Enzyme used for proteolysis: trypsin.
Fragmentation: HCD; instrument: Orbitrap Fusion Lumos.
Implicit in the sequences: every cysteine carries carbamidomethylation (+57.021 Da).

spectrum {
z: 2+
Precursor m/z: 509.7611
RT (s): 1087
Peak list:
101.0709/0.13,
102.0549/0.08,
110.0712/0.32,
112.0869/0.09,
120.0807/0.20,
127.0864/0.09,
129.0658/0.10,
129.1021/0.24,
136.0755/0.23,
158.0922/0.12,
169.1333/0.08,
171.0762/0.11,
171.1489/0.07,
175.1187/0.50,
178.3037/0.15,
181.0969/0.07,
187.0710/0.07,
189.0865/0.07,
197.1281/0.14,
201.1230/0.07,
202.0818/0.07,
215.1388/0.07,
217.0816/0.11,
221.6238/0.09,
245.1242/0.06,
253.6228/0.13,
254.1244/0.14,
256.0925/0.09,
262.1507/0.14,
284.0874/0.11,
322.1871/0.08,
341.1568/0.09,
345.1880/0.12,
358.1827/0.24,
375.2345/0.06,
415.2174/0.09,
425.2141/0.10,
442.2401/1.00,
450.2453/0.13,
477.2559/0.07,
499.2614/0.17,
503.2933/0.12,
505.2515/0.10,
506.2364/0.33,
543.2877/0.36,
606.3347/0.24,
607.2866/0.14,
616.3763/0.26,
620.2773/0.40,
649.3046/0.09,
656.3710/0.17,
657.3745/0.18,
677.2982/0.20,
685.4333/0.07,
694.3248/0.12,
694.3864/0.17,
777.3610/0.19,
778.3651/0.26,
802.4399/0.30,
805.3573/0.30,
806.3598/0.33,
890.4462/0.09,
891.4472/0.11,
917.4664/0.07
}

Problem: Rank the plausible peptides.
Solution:
  TDGELQVTR [99%]

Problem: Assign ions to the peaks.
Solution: y1 = 175.1187 | y7 = 802.4399 | y5 = 616.3763 | Q immonium = 101.0709 | y1-NH3 = 158.0922 | y4 = 503.2933 | b2 = 217.0816 | b3-H2O = 256.0925 | R-NH3 immonium = 112.0869 | E immonium = 102.0549 | y8 = 917.4664 | a2 = 189.0865 | y3 = 375.2345

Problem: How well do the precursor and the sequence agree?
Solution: Against the calculated m/z of 509.7618, the error is -1.4 ppm.